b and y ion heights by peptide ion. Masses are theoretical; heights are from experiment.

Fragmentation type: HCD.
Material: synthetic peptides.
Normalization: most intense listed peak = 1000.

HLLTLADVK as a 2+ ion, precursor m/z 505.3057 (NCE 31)
147.113 758 y1
246.181 732 y2
251.150 1000 b2
361.208 225 y3
364.234 143 b3
436.776 7 y8++
465.282 75 b4
545.329 99 y5
578.366 80 b5
646.377 82 y6
649.403 108 b6
759.461 498 y7
764.430 521 b7
863.499 26 b8
872.545 141 y8

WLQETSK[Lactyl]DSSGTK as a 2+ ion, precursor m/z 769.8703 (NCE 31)
147.113 256 y1
248.160 108 y2
300.171 767 b2
305.182 219 y3
392.214 268 y4
397.698 45 y7++
428.229 334 b3
441.214 51 y8++
473.237 2 b7++
479.246 538 y5
491.738 84 y9++
557.272 74 b4
594.273 634 y6
620.289 73 y11++
658.320 27 b5
676.831 39 y12++
794.389 378 y7
881.421 820 y8
982.469 1000 y9
1060.495 8 b8
1111.511 971 y10
1234.559 2 b10
1239.570 947 y11
1352.654 245 y12

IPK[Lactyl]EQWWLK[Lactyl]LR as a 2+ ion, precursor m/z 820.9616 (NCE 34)
175.119 290 y1
211.144 130 b2
288.203 187 y2
411.260 224 b3
488.319 285 y3
540.303 93 b4
601.403 323 y4
668.361 56 b5
715.893 59 y9++
764.420 811 y10++
787.482 550 y5
854.441 37 b6
973.562 629 y6
1040.520 54 b7
1101.620 581 y7
1230.663 1000 y8
1353.720 25 b9
1430.779 522 y9
1527.832 144 y10

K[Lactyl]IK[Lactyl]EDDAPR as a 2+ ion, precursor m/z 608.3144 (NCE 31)
175.119 360 y1
272.172 232 y2
314.207 312 b2
322.187 9 b4++
343.209 369 y3
451.714 111 y7++
458.236 161 y4
508.256 99 y8++
514.324 161 b3
521.259 60 b8++
573.263 253 y5
643.366 18 b4
702.305 444 y6
758.393 20 b5
873.420 20 b6
902.421 1000 y7
944.457 8 b7
1015.505 182 y8

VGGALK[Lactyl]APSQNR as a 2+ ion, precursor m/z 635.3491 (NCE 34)
157.097 34 b2
175.119 1000 y1
214.119 59 b3
285.156 55 b4
398.240 35 b5
601.305 351 y5
672.342 335 y6
872.458 198 y7
985.543 68 y8

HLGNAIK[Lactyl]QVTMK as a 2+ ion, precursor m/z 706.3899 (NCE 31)
147.113 510 y1
251.150 1000 b2
278.153 185 y2
308.172 57 b3
379.201 199 y3
403.726 65 y6++
403.730 65 b7++
422.215 85 b4
467.759 17 b8++
478.269 116 y4
493.252 82 b5
517.293 61 b9++
567.817 16 b10++
606.328 322 y5
606.336 322 b6
637.860 20 y11++
806.444 268 y6
806.452 268 b7
919.528 66 y7
934.510 141 b8
990.565 40 y8
1033.579 32 b9
1104.608 37 y9
1134.627 28 b10
1161.630 523 y10
1265.667 34 b11
1274.714 99 y11

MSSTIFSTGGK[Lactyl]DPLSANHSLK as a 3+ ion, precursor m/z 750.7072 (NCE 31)
147.113 275 y1
219.080 326 b2
242.648 7 y4++
260.197 323 y2
306.112 35 b3
347.229 155 y3
407.159 106 b4
435.246 31 y8++
483.772 180 y9++
520.244 31 b5
598.331 154 y5
641.344 9 y11++
669.368 185 y6
669.854 92 y12++
691.319 28 b13++
698.365 168 y13++
748.889 115 y14++
756.400 405 y7
791.377 13 b15++
792.405 218 y15++
865.939 260 y16++
869.484 69 y8
922.481 132 y17++
952.446 21 b18++
966.537 1000 y9
969.435 11 b10
973.005 85 y18++
1016.521 71 y19++
1052.504 18 b20++
1060.037 13 y20++
1081.564 323 y10
1169.551 29 b11
1281.680 31 y11
1284.578 6 b12
1338.701 87 y12
1395.723 23 y13
1496.770 20 y14
1583.802 36 y15
1730.871 25 y16

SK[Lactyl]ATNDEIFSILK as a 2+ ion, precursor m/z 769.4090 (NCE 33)
147.113 1000 y1
260.197 278 y2
288.155 592 b2
359.193 405 b3
360.736 63 y6++
373.281 93 y3
460.313 193 y4
607.381 127 y5
964.535 92 y8
1179.626 144 y10
1250.663 169 y11

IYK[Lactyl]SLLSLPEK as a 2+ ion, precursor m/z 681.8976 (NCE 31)
147.113 177 y1
276.155 81 y2
277.155 171 b2
339.197 34 b5++
373.208 1000 y3
477.271 221 b3
486.292 153 y4
543.824 80 y9++
544.324 44 b9++
564.303 47 b4
573.324 258 y5
625.356 88 y10++
677.387 36 b5
686.408 249 y6
790.471 7 b6
799.492 190 y7
877.503 8 b7
886.524 628 y8
1086.641 328 y9
1087.640 261 b9
1249.704 51 y10

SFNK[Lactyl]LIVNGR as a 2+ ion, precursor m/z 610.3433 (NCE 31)
175.119 1000 y1
232.140 379 y2
235.108 247 b2
279.672 12 y5++
346.183 213 y3
349.151 101 b3
436.272 64 y7++
445.252 670 y4
549.267 77 b4
558.336 777 y5
662.351 93 b5
671.420 879 y6
871.536 263 y7
874.503 35 b7
985.579 289 y8
1045.568 11 b9

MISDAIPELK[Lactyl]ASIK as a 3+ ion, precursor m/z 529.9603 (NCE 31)
147.113 220 y1
245.132 146 b2
260.197 49 y2
309.695 9 y5++
332.164 47 b3
347.229 68 y3
366.237 58 y6++
418.266 133 y4
447.191 136 b4
479.284 1000 y8++
518.228 355 b5
618.382 200 y5
631.312 86 b6
728.365 4 b7
731.466 326 y6
857.407 12 b8
860.509 240 y7
957.562 534 y8
970.491 8 b9

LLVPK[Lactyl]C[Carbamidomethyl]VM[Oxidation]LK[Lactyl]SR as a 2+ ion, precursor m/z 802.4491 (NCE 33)
175.119 105 y1
227.175 1000 b2
262.151 73 y2
326.244 76 b3
462.267 55 y3
575.351 78 y4
722.387 77 y5
821.455 98 y6